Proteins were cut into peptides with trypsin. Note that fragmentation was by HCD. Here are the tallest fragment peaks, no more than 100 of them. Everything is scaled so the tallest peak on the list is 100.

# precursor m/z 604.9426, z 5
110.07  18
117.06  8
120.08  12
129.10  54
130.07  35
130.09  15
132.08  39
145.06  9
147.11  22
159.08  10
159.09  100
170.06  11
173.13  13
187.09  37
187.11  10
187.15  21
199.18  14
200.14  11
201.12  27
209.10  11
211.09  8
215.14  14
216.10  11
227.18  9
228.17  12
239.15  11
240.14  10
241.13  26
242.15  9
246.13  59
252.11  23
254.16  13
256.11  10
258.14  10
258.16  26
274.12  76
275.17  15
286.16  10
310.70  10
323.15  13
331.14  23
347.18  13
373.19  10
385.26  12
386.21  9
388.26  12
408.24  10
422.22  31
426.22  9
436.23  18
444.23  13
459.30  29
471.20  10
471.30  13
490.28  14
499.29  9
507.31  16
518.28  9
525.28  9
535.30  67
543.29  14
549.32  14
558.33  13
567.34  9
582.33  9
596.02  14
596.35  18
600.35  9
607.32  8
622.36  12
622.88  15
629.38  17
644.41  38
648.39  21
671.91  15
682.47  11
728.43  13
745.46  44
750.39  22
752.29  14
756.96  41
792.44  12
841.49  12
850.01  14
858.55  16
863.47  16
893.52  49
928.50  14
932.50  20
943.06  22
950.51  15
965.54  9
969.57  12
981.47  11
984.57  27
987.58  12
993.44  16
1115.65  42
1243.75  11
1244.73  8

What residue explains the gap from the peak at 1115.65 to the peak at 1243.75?
Between the peaks lies a gap of 128.10, matching lysine (K), for which the residue mass is 128.09.

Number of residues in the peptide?
Length: 29 residues.

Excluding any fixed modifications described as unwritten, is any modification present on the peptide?
Negative.

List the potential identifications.
VAHNILSGASWVSWGLVKGAEITGKAIQK (confidence 0.99)

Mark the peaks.
110.07 → H immonium
129.10 → y1-H2O
130.09 → y1-NH3
145.06 → SG internal
147.11 → y1
159.08 → AS internal
159.09 → W immonium
173.13 → LS-CO internal
187.11 → VS internal
187.15 → IT-CO internal
199.18 → IL-CO internal
200.14 → KA internal
201.12 → LS internal
209.10 → AH internal
215.14 → IT internal
216.10 → SGA internal
227.18 → IL internal
228.17 → VK internal
242.15 → IQ internal
246.13 → SW-CO internal
252.11 → HN internal
256.11 → SW-H2O internal
258.16 → WV-CO internal
274.12 → SW internal
275.17 → y2
286.16 → WV internal
323.15 → AHN internal
331.14 → SWG internal
373.19 → SWV internal
386.21 → KGAE internal
388.26 → y3
422.22 → b4
436.23 → AHNI internal
444.23 → ASWV internal
459.30 → y4
507.31 → a5
518.28 → b5-NH3
535.30 → b5
549.32 → y11-H2O++
558.33 → y11++
596.02 → y17+++
596.35 → y17+++ iso1
644.41 → y6
648.39 → b6
671.91 → y13++
728.43 → y7-NH3
745.46 → y7
756.96 → y15++
792.44 → b8
841.49 → y16-NH3++
850.01 → y16++
858.55 → y8
863.47 → b9
893.52 → y17++
932.50 → b10-H2O
943.06 → y18++
950.51 → b10
987.58 → y9
1115.65 → y11
1243.75 → y12

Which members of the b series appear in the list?
b4, b5, b6, b8, b9 and b10.

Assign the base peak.
What appears at m/z 159.09 is W immonium, namely the immonium ion of tryptophan.

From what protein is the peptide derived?
Spartin (SPART, Q8N0X7), residues 423 to 451.